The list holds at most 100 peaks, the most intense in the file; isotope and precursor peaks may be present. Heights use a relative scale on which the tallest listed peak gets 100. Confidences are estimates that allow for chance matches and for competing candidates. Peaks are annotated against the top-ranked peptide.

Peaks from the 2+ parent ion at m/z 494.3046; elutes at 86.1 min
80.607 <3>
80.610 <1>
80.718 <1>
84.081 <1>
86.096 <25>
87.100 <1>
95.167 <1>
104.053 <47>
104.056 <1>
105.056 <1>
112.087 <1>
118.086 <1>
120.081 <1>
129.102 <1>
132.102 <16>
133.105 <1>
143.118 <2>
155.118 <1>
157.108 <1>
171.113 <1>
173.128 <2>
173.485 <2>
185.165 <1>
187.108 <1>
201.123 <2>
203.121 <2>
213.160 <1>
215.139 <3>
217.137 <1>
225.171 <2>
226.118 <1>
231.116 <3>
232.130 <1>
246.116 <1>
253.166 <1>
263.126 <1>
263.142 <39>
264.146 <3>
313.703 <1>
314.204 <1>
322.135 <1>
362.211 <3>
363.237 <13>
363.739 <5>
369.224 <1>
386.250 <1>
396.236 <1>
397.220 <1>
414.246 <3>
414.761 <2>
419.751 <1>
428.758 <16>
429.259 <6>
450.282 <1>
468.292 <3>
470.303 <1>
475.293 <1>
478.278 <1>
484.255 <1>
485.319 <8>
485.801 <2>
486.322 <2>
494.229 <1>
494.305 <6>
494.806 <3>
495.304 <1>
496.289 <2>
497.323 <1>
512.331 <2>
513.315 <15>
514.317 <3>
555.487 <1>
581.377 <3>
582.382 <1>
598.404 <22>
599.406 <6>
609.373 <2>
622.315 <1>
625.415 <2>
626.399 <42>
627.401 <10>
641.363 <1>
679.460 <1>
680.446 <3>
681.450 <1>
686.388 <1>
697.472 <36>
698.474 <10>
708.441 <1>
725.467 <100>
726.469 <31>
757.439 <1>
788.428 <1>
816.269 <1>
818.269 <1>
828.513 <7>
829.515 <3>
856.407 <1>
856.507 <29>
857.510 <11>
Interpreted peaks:
y1 +L 132.10
y2 +M 263.14
y3 +V 362.21
y4 +L 475.29
b4 414.25
b5 +V 513.32
b6 +L 626.40
b6++ 313.70
b7 +V 725.47
b7++ 363.24
b8 +M 856.51
b8++ 428.76
b2-NH3 253.17
b4-H2O 396.24
b4-NH3 397.22
b5-NH3 496.29
b6-NH3 609.37
b7-NH3 708.44
b8-H2O++ 419.75
a4 386.25
a5 485.32
a6 598.40
a7 697.47
a8 828.51
precursor++ 494.31
internal LG-CO 143.12
internal LG 171.11
internal VL-CO 185.17
internal SV 187.11
internal VM-CO 203.12
internal VL 213.16
internal VM 231.12
imm(L/I) 86.10
imm(M) 104.05
imm(R-NH3) 112.09
imm(L/I) M+1 87.10
imm(M) M+1 105.06
y1 M+1 133.11
y2 M+1 264.15
b6++ M+1 314.20
b7++ M+1 363.74
b8++ M+1 429.26
a5 M+1 486.32
precursor++ M+1 494.81
precursor++ M+2 495.30
b5 M+1 514.32
a6 M+1 599.41
b6 M+1 627.40
a7 M+1 698.47
b7 M+1 726.47
a8 M+1 829.52
b8 M+1 857.51
Candidate: RLGSVLVML - 98%
Molecular formula: C44H82N12O11S
Species: Homo sapiens

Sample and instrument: Sample: Homo sapiens. Sample conditions: run type: fraction series; strain: SK-N-MC expressing HLA-A*02:01; material: cells; health: Ewing sarcoma; treatment: interferon gamma; dose: 100 IU/mL; time: 24 h; extract: HLA class I peptides (bb7.2 immunoprecipitation); fraction: 6. Proteolytic digestion was not part of the sample preparation. Measured on Orbitrap Fusion (HCD).